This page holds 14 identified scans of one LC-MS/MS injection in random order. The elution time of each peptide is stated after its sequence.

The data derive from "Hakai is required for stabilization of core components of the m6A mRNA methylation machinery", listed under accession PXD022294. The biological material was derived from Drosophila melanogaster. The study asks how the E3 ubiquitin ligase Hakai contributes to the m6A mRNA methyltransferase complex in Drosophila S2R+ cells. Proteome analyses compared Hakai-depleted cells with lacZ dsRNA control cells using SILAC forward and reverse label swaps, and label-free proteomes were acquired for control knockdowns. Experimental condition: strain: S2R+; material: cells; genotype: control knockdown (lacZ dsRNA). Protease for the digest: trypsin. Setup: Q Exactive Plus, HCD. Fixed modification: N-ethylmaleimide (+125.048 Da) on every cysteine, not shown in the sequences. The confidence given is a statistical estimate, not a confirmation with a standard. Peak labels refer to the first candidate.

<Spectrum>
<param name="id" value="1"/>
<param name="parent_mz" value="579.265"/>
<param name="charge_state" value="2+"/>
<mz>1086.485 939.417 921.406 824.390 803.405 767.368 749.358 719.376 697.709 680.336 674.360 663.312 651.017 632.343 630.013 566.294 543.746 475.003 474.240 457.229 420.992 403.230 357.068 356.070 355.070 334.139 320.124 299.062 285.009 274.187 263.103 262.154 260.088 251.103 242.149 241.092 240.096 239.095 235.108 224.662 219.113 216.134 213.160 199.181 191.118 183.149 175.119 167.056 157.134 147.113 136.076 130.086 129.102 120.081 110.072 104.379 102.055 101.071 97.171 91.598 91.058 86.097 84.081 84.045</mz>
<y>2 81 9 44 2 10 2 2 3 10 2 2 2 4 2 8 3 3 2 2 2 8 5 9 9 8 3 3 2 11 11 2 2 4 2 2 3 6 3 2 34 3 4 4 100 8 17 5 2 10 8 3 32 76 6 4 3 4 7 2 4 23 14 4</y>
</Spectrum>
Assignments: E-H2O immonium 84.045 | E immonium 102.055 | F immonium 120.081 | Y immonium 136.076 | y1 175.119 | a2 191.118 | b2 219.113 | internal-FD-CO 235.108 | internal-DGS 260.088 | internal-FD 263.103 | y2 274.187 | internal-FDG 320.124 | b3 334.139 | y3 403.230 | y9(2+) 543.746 | y4 566.294 | y5-NH3 663.312 | y5 680.336 | y6-H2O 749.358 | y6 767.368 | y7 824.390 | y8-H2O 921.406 | y8 939.417 | y9 1086.485
Top candidate: AFDGSNYEVR (99%)
tR = 76.0 min

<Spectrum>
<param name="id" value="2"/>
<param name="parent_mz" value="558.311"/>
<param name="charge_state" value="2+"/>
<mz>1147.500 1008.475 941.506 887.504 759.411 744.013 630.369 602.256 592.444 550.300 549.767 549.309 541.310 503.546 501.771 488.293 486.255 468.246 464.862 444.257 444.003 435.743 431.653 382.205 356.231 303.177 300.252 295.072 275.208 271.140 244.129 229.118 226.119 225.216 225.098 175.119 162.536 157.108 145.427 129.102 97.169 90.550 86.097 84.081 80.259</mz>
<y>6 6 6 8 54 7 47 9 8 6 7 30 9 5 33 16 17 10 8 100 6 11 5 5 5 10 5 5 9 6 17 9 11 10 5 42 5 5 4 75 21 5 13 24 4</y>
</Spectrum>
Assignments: K-NH3 immonium 84.081 | L/I immonium 86.097 | y1-H2O 157.108 | y1 175.119 | b2 229.118 | internal-DK 244.129 | y8-NH3(2+) 435.743 | y8(2+) 444.257 | b4-H2O 468.246 | b4 486.255 | y4 488.293 | y9(2+) 501.771 | p-H2O(2+) 549.309 | y6 630.369 | y7 759.411 | y8 887.504 | b9 941.506
Top candidate: LDKEAAANKR (99%)
tR = 11.2 min

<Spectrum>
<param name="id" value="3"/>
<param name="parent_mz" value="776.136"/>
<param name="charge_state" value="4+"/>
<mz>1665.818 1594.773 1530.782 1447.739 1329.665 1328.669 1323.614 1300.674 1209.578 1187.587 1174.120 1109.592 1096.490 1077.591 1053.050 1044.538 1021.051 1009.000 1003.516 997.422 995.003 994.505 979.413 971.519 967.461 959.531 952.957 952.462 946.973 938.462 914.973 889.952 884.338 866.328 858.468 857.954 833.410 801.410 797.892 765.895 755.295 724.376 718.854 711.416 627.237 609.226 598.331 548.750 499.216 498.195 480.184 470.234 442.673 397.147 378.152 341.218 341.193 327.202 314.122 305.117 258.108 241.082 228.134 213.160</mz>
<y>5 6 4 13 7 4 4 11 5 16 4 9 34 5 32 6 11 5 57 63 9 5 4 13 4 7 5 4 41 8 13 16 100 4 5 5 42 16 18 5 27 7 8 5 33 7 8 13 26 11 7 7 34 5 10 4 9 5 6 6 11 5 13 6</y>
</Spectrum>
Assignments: internal-LV 213.160 | internal-LN 228.134 | internal-EQ 258.108 | b6-H2O(2+) 305.117 | b6(2+) 314.122 | internal-VLN 327.202 | y3 341.193 | internal-LNL 341.218 | b7(2+) 378.152 | b4 397.147 | b8(2+) 442.673 | y4 470.234 | b5-H2O 480.184 | b5 498.195 | b9(2+) 499.216 | b10(2+) 548.750 | y5 598.331 | b6-H2O 609.226 | b6 627.237 | y6 711.416 | b13(2+) 718.854 | y11(2+) 724.376 | b7 755.295 | y12-CH4SO(2+) 765.895 | y12(2+) 797.892 | y13-CH4SO(2+) 801.410 | y13(2+) 833.410 | y14-CH4SO(2+) 857.954 | b8-H2O 866.328 | b8 884.338 | y14(2+) 889.952 | y15-CH4SO(2+) 914.973 | y15-NH3(2+) 938.462 | y15(2+) 946.973 | y8 959.531 | y16-CH4SO(2+) 971.519 | b9-H2O 979.413 | y16-H2O(2+) 994.505 | y16-NH3(2+) 995.003 | b9 997.422 | y16(2+) 1003.516 | y17-CH4SO(2+) 1021.051 | y17-NH3(2+) 1044.538 | y17(2+) 1053.050 | y18-CH4SO(2+) 1077.591 | b10 1096.490 | y18(2+) 1109.592 | y19(2+) 1174.120 | y9 1187.587 | b11 1209.578 | y10 1300.674 | b12 1323.614 | y11 1447.739 | y12-CH4SO 1530.782 | y12 1594.773 | y13 1665.818
Top candidate: HGSDTEQELVLNLAM(ox)FLCTFLKEHGK (99%)
tR = 217.2 min

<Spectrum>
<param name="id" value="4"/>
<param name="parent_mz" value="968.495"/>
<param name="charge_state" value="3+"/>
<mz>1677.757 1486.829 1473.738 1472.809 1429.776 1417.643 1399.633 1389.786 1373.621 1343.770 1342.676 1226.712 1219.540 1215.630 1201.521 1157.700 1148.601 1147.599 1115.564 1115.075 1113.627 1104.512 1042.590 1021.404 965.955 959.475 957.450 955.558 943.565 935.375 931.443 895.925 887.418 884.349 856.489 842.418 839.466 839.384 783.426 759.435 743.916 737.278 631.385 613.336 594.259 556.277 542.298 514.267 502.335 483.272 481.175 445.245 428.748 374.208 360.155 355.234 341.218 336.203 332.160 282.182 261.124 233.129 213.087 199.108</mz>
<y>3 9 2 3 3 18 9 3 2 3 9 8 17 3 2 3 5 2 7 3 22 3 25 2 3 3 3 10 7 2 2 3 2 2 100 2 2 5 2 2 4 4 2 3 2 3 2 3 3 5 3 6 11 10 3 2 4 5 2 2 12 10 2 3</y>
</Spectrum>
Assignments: internal-PT 199.108 | internal-DP 213.087 | internal-PY-CO 233.129 | internal-PY 261.124 | b3 336.203 | internal-PFD 360.155 | internal-PYL 374.208 | y7(2+) 428.748 | internal-PYLA 445.245 | b4 483.272 | y4 502.335 | internal-PFDDFD 737.278 | y13(2+) 743.916 | y6 759.435 | b14(2+) 839.384 | y7-NH3 839.466 | b7 842.418 | y7 856.489 | b15(2+) 895.925 | b16(2+) 931.443 | y8 955.558 | b8 957.450 | b17-H2O(2+) 965.955 | y9 1042.590 | b9 1104.512 | y10 1113.627 | b10-H2O 1201.521 | b10 1219.540 | y11 1226.712 | y12 1389.786 | b12-H2O 1399.633 | b12 1417.643 | y13 1486.829 | b14 1677.757
Top candidate: VVHFPFDDFDPTPYLASVPQETILR (99%)
tR = 213.8 min

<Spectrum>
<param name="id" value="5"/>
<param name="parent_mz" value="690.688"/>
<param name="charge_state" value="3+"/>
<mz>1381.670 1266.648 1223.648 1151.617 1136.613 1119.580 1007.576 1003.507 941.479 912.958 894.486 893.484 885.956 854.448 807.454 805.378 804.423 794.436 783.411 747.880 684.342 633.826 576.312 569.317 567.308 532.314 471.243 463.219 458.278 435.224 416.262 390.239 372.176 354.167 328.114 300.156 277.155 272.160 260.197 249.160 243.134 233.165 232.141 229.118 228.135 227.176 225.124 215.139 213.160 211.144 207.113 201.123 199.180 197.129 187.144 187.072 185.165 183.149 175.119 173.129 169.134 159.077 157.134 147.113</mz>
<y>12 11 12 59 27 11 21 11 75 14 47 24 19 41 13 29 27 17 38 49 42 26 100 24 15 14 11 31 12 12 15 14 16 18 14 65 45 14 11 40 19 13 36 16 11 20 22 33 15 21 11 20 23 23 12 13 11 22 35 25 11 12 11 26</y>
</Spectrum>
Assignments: a2 159.077 | internal-LS-CO 173.129 | y1 175.119 | internal-PL-CO 183.149 | b2 187.072 | internal-LL-CO 199.180 | internal-LS 201.123 | internal-PL 211.144 | internal-LL 227.176 | internal-DI 229.118 | y2 232.141 | internal-IY-CO 249.160 | a3 272.160 | internal-IY 277.155 | b3 300.156 | internal-DDP 328.114 | internal-IYL 390.239 | a4 435.224 | b4 463.219 | y9(2+) 471.243 | y11-H2O(2+) 567.308 | y5 569.317 | y12(2+) 633.826 | y6 684.342 | y14(2+) 747.880 | y7 783.411 | y8 854.448 | y16(2+) 885.956 | y9 941.479 | y11 1151.617 | y12 1266.648 | y13 1381.670
Top candidate: ADIYLLDDPLSAVDTHVGR (99%)
tR = 196.2 min

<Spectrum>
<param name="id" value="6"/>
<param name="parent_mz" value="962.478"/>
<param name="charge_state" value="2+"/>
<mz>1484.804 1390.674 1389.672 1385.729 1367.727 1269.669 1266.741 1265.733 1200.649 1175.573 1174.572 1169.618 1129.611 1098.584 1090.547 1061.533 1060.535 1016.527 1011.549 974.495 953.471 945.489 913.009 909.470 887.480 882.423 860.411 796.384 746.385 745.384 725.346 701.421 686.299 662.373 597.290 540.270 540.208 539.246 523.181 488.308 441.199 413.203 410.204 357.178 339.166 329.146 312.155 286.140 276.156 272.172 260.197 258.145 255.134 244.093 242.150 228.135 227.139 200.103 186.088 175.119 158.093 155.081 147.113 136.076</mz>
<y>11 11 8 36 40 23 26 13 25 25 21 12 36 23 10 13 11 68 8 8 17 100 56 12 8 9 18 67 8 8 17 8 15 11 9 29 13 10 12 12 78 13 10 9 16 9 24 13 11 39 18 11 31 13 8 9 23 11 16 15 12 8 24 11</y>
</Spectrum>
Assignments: Y immonium 136.076 | y1 147.113 | b2 200.103 | y2 260.197 | b3 329.146 | y4 488.308 | b5-NH3 540.208 | y6 701.421 | p-H2O(2+) 953.471 | y8 1011.549 | y9 1098.584 | y10 1169.618 | y12 1367.727
Top candidate: QAENNPTASYFNVDILK (99%)
tR = 178.2 min

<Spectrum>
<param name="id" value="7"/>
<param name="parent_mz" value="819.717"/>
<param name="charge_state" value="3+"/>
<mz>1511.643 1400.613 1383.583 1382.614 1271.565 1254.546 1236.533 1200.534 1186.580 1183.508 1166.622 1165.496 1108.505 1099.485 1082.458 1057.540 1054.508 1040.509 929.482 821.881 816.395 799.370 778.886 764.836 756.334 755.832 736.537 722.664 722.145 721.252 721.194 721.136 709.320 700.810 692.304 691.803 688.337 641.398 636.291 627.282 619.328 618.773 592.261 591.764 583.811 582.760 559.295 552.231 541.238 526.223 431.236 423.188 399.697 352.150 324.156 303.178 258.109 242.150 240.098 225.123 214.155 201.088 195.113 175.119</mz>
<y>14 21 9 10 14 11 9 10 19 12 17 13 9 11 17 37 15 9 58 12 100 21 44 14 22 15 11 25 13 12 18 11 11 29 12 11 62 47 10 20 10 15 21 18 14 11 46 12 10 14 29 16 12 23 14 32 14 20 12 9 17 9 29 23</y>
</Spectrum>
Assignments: y1 175.119 | internal-AE 201.088 | a2 214.155 | b2-NH3 225.123 | internal-EQ-H2O 240.098 | b2 242.150 | internal-EQ 258.109 | y2 303.178 | y6-H2O(2+) 399.697 | y3 431.236 | b10-H2O(2+) 541.238 | y4 559.295 | b11-H2O(2+) 591.764 | b11-NH3(2+) 592.261 | b12-H2O(2+) 627.282 | b12(2+) 636.291 | y5 688.337 | b13-H2O(2+) 691.803 | b13-H2O(2+) M+1 692.304 | b13(2+) 700.810 | b14-H2O(2+) 755.832 | b14-H2O(2+) M+1 756.334 | b14(2+) 764.836 | y6-NH3 799.370 | y6 816.395 | y7 929.482 | y8-NH3 1040.509 | y8 1057.540 | b10-NH3 1082.458 | b10 1099.485 | y19(2+) 1108.505 | b11-NH3 1183.508 | y9 1186.580 | b11 1200.534 | b12-NH3 1254.546 | b12 1271.565 | b13-NH3 1383.583 | b13 1400.613 | b14-NH3 1511.643
Top candidate: QLAAEHGNYDTAEQLQEQQQR (99%)
tR = 82.1 min

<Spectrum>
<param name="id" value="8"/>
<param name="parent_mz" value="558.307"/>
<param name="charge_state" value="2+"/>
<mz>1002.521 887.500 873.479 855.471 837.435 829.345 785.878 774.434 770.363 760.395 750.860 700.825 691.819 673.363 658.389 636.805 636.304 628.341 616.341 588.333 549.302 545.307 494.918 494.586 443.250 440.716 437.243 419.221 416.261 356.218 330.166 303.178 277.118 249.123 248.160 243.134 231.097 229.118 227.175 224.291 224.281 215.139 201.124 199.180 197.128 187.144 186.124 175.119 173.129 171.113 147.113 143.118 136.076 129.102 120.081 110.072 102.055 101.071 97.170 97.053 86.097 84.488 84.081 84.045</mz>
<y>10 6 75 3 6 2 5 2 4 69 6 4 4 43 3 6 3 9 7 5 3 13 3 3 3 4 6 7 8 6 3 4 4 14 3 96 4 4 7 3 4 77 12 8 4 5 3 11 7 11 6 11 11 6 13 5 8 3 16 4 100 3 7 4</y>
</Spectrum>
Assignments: E-H2O immonium 84.045 | L/I immonium 86.097 | Q immonium 101.071 | E immonium 102.055 | internal-LS-CO 173.129 | y1 175.119 | internal-LS 201.124 | a2 215.139 | b2 243.134 | y2 303.178 | internal-ELS 330.166 | b3 356.218 | y3 416.261 | y8(2+) 437.243 | b4 443.250 | y4 545.307 | p-H2O(2+) 549.302 | y5 616.341 | y6 673.363 | y7 760.395 | y8-H2O 855.471 | y8 873.479 | y9 1002.521
Top candidate: LELSGAELQR (99%)
tR = 100.1 min

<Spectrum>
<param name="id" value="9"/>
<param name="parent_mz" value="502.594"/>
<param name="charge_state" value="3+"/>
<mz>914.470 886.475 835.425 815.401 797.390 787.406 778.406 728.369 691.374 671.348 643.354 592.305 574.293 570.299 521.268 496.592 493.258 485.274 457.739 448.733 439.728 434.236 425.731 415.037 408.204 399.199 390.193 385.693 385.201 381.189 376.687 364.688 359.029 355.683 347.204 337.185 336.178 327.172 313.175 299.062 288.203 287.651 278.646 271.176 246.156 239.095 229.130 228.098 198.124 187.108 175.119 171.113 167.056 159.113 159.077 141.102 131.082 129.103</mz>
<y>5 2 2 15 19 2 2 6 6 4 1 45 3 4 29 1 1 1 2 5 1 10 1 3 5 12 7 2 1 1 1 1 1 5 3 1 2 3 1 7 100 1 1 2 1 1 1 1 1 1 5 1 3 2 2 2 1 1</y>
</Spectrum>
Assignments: internal-GT-CO 131.082 | internal-GT 159.077 | internal-SV-CO 159.113 | internal-VA 171.113 | y1 175.119 | internal-SV 187.108 | y2-NH3 229.130 | y2 246.156 | y6-H2O(2+) 287.651 | b7-H2O(2+) 327.172 | b7(2+) 336.178 | y7-H2O(2+) 337.185 | y3 347.204 | b8-H2O(2+) 355.683 | b8(2+) 364.688 | y8-NH3(2+) 381.189 | b9-H2O(2+) 399.199 | b9(2+) 408.204 | y4 434.236 | b10-H2O(2+) 448.733 | b10(2+) 457.739 | b11(2+) 493.258 | p-H2O(3+) 496.592 | y5 521.268 | b6 570.299 | y6-H2O 574.293 | y6 592.305 | a7 643.354 | b7 671.348 | y7 691.374 | b8 728.369 | y8 778.406 | a9 787.406 | b9-H2O 797.390 | b9 815.401 | y9 835.425 | a10 886.475 | b10 914.470
Top candidate: RPATSGTGSVASSTAR (99%)
tR = 23.9 min

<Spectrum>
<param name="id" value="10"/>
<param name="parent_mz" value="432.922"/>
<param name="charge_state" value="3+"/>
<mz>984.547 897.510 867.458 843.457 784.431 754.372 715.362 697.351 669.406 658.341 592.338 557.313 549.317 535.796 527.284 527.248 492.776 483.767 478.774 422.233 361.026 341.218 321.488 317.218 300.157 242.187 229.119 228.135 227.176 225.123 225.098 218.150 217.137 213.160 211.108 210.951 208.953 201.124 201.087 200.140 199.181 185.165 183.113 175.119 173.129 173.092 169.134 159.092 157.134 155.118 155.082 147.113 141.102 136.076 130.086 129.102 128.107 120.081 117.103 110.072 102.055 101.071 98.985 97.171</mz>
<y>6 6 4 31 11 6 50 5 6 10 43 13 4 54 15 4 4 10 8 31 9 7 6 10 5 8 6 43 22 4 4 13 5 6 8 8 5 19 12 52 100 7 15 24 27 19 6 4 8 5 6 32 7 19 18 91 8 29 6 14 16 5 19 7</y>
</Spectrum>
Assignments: E immonium 102.055 | y1-H2O 129.102 | y1-NH3 130.086 | y1 147.113 | internal-GP 155.082 | a2 199.181 | y2-H2O 200.140 | y2-NH3 201.124 | y2 218.150 | b2 227.176 | internal-LN 228.135 | internal-IK 242.187 | y3 317.218 | b3 341.218 | y8(2+) 422.233 | y9(2+) 478.774 | y10-NH3(2+) 527.284 | y10(2+) 535.796 | y11(2+) 592.338 | y6 658.341 | y7-H2O 697.351 | y7 715.362 | y8 843.457
Top candidate: LLNIKGPEDVAK (99%)
tR = 100.0 min

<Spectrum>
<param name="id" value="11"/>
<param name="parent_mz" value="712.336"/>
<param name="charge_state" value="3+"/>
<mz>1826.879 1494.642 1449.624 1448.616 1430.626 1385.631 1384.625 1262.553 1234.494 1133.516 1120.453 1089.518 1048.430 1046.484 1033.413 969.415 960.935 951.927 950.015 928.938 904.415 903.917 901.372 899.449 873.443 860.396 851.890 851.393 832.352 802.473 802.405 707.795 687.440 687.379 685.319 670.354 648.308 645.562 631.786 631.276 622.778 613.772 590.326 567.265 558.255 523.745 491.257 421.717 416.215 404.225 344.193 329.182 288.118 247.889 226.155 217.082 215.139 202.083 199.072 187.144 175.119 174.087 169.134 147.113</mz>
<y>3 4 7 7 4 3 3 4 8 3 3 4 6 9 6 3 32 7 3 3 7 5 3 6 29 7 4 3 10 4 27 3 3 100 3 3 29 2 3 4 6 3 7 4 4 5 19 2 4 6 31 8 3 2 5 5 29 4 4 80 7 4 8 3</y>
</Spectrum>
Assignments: internal-NS-CO 174.087 | y1 175.119 | a2 187.144 | internal-SE-H2O 199.072 | internal-NS 202.083 | b2 215.139 | internal-SE 217.082 | internal-PK 226.155 | internal-SEA 288.118 | b3 329.182 | y6(2+) 344.193 | y3 404.225 | b4 416.215 | y4 491.257 | b9(2+) 523.745 | b10-H2O(2+) 558.255 | b10(2+) 567.265 | y5 590.326 | b11-H2O(2+) 622.778 | internal-PKEEM(ox) 631.276 | b11(2+) 631.786 | y6-NH3 670.354 | y6 687.379 | y7 802.405 | y15-H2O(2+) 851.393 | y15-NH3(2+) 851.890 | y15(2+) 860.396 | y8 873.443 | b8 899.449 | y16(2+) 903.917 | y16(2+) M+1 904.415 | y17-CH4SO(2+) 928.938 | y17-H2O(2+) 951.927 | y17(2+) 960.935 | b9 1046.484 | y10 1089.518 | b10 1133.516 | b11 1262.553 | b13-CH4SO 1384.625 | b13-CH4SO M+1 1385.631 | b13 1448.616 | b13 M+1 1449.624 | y13 1494.642
Top candidate: TINSPKEEM(ox)SEADPVSTQR (99%)
tR = 62.7 min

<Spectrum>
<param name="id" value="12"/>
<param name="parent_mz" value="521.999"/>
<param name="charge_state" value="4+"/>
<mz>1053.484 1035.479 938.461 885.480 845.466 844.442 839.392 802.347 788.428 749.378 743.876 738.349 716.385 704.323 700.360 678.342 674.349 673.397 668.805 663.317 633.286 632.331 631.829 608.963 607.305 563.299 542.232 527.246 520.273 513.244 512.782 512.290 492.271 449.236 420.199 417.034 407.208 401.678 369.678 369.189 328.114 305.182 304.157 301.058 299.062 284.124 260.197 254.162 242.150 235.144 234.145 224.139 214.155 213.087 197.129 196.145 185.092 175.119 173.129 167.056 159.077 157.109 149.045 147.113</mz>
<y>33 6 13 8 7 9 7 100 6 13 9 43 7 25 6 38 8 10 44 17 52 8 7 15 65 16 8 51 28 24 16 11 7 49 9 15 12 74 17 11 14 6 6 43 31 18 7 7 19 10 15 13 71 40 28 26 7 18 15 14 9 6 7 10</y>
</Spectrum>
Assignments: y1 147.113 | y2 234.145 | internal-PDA 284.124 | y7(2+) 304.157 | y3 305.182 | internal-DPD 328.114 | b7(2+) 420.199 | y5 449.236 | y6 520.273 | b9(2+) 527.246 | y7 607.305 | b11(2+) 633.286 | b12(2+) 668.805 | y8 678.342 | b13(2+) 704.323 | y9 749.378 | b7 839.392 | b8 938.461 | b9-H2O 1035.479 | b9 1053.484
Top candidate: KLHEEDSVDPDAAASAGSASK (99%)
tR = 55.6 min

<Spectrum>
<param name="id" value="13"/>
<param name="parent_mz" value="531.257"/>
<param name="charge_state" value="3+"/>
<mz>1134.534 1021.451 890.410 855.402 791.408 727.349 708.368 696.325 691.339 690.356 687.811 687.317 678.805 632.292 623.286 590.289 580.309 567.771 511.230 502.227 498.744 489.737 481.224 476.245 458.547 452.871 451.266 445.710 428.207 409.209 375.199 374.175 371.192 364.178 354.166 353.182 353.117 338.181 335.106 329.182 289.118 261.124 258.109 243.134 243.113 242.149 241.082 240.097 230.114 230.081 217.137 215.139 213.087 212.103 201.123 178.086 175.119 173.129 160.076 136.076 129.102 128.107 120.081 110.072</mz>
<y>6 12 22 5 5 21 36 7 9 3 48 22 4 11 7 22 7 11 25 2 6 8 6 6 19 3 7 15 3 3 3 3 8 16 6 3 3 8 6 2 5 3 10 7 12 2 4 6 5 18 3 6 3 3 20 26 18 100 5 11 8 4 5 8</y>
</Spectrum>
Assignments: H immonium 110.072 | Y immonium 136.076 | a2 173.129 | y1 175.119 | b2 201.123 | internal-EI-CO 215.139 | y4-NH3(2+) 230.114 | internal-QE-H2O 240.097 | internal-LQ 242.149 | internal-EI 243.134 | internal-QE 258.109 | b3 329.182 | internal-LQE-H2O 353.182 | y6(2+) 364.178 | internal-LQE 371.192 | internal-EIM 374.175 | y3 375.199 | y7(2+) 445.710 | y4 476.245 | y8-H2O(2+) 502.227 | y8(2+) 511.230 | y9(2+) 567.771 | y5 590.289 | y10-H2O(2+) 623.286 | y10(2+) 632.292 | y11-H2O(2+) 687.317 | y11-NH3(2+) 687.811 | y11(2+) 696.325 | y6 727.349 | y7 890.410 | y8 1021.451 | y9 1134.534
Top candidate: SLQEIMYHNTAER (99%)
tR = 98.1 min

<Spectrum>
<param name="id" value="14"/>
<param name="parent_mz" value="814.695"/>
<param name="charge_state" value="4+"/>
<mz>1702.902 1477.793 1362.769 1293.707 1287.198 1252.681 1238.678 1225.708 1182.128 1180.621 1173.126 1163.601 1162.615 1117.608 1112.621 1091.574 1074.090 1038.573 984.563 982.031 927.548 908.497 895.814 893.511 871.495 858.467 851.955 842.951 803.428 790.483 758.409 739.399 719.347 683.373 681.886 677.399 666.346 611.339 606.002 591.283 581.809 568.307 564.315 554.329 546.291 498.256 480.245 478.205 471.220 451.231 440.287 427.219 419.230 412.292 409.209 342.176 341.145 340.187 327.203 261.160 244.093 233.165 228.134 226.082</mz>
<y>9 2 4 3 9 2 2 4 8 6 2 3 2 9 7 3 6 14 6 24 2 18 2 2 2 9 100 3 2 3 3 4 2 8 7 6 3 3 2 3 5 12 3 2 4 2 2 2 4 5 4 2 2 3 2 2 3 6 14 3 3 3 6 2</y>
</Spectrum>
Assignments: internal-NE-H2O 226.082 | internal-NL 228.134 | internal-LF-CO 233.165 | internal-NE 244.093 | internal-LF 261.160 | b3 327.203 | internal-EPI 340.187 | internal-NEP 341.145 | internal-NLN 342.176 | a4 412.292 | internal-SALF 419.230 | internal-PIES 427.219 | b4 440.287 | y3 451.231 | internal-NLNE 471.220 | internal-PQDH 478.205 | internal-PIESA 498.256 | b5 554.329 | y4 564.315 | y14(3+) 568.307 | y15(3+) 606.002 | internal-PIESAL 611.339 | b6-NH3 666.346 | y5 677.399 | y11(2+) 681.886 | b6 683.373 | internal-PQDHLQ 719.347 | y12(2+) 739.399 | y6 790.483 | y13(2+) 803.428 | y14-H2O(2+) 842.951 | y14(2+) 851.955 | y22(3+) 858.467 | b8 893.511 | y15(2+) 908.497 | y7 927.548 | y16(2+) 982.031 | y8 984.563 | y17(2+) 1038.573 | y18(2+) 1074.090 | b10-H2O 1091.574 | y9 1112.621 | y19(2+) 1117.608 | b11-H2O 1162.615 | b11-NH3 1163.601 | y20-H2O(2+) 1173.126 | b11 1180.621 | y20(2+) 1182.128 | y10 1225.708 | y21(2+) 1238.678 | y22(2+) 1287.198 | b12 1293.707 | y11 1362.769 | y12 1477.793 | y14 1702.902
Top candidate: LVNLNEPIESALFIPQDHLQGHILIFER (99%)
tR = 212.3 min